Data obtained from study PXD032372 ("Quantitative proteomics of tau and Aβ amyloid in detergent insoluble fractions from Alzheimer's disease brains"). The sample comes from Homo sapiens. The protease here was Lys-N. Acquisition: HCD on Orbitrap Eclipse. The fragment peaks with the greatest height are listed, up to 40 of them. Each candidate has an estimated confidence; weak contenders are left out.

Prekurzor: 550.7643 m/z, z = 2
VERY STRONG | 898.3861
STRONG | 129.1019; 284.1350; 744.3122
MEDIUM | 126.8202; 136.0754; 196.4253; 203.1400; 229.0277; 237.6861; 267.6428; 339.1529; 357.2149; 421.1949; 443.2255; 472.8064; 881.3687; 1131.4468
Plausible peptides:
* KENAGEDPGLA (0.90)
PTMs: none
Elemental formula: C45H73N13O19
Error: -0.5 ppm
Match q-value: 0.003
Taxon: Homo sapiens
Precursor neutral mass: 1099.514 Da
Cleavage: one end was not made by the enzyme
Order not shown by the fragments: K1-A4, G5-D7, L10-A11
Annotated peaks:
mz,ion
203.1400,y2
357.2149,y4
421.1949,b8 2+
443.2255,b4
744.3122,b7
881.3687,b9-NH3
898.3861,b9